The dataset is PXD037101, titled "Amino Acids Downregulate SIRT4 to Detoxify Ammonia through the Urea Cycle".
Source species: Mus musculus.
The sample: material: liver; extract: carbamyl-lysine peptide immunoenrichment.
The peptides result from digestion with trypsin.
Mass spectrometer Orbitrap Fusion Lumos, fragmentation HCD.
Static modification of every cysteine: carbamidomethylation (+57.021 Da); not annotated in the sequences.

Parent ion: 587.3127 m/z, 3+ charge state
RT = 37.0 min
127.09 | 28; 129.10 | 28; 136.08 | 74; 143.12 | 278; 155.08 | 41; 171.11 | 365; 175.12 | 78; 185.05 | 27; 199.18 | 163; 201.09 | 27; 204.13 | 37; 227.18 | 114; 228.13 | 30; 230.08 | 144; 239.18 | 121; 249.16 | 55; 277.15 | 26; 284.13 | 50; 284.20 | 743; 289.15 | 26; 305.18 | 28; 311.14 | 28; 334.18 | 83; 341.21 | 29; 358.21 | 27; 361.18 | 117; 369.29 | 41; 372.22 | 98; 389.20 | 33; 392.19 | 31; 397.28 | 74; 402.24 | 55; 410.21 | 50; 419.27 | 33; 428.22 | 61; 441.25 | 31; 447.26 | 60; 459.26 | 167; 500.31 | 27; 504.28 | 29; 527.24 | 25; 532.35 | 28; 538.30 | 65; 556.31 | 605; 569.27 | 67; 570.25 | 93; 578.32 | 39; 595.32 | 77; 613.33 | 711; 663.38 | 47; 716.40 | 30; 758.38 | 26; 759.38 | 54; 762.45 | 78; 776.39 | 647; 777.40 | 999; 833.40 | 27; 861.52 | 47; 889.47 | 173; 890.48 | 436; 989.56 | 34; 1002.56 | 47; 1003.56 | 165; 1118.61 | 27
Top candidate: DNVAELEQVVYKPQK
Confidence in the match: 0.90
Not ruled out: n/a
PTMs: none
Elemental formula: C78H126N20O26
Precursor mass error: +0.6 ppm
Share of listed intensity explained: 8%
Backbone bonds with an ion: 9 of 14
From protein: Antiviral innate immune response receptor RIG-I (Rigi, Q6Q899)
Location: 445-459
Species: Mus musculus
Residues the ladder does not order: D1-N2, A4-L6, P13-K15
Peak identities:
127.09 | 28 n/a; 129.10 | 28 y1-H2O; 136.08 | 74 imm(Y); 143.12 | 278 n/a; 155.08 | 41 n/a; 171.11 | 365 n/a; 175.12 | 78 n/a; 185.05 | 27 n/a; 199.18 | 163 n/a; 201.09 | 27 n/a; 204.13 | 37 n/a; 227.18 | 114 n/a; 228.13 | 30 n/a; 230.08 | 144 b2; 239.18 | 121 n/a; 249.16 | 55 n/a; 277.15 | 26 n/a; 284.13 | 50 n/a; 284.20 | 743 n/a; 289.15 | 26 n/a; 305.18 | 28 n/a; 311.14 | 28 b3-H2O; 334.18 | 83 n/a; 341.21 | 29 n/a; 358.21 | 27 n/a; 361.18 | 117 n/a; 369.29 | 41 n/a; 372.22 | 98 y3; 389.20 | 33 n/a; 392.19 | 31 n/a; 397.28 | 74 n/a; 402.24 | 55 n/a; 410.21 | 50 n/a; 419.27 | 33 n/a; 428.22 | 61 n/a; 441.25 | 31 n/a; 447.26 | 60 n/a; 459.26 | 167 n/a; 500.31 | 27 y4; 504.28 | 29 n/a; 527.24 | 25 n/a; 532.35 | 28 n/a; 538.30 | 65 n/a; 556.31 | 605 n/a; 569.27 | 67 n/a; 570.25 | 93 n/a; 578.32 | 39 n/a; 595.32 | 77 n/a; 613.33 | 711 n/a; 663.38 | 47 y5; 716.40 | 30 y12++; 758.38 | 26 n/a; 759.38 | 54 n/a; 762.45 | 78 y6; 776.39 | 647 n/a; 777.40 | 999 n/a; 833.40 | 27 n/a; 861.52 | 47 y7; 889.47 | 173 n/a; 890.48 | 436 n/a; 989.56 | 34 y8; 1002.56 | 47 n/a; 1003.56 | 165 n/a; 1118.61 | 27 y9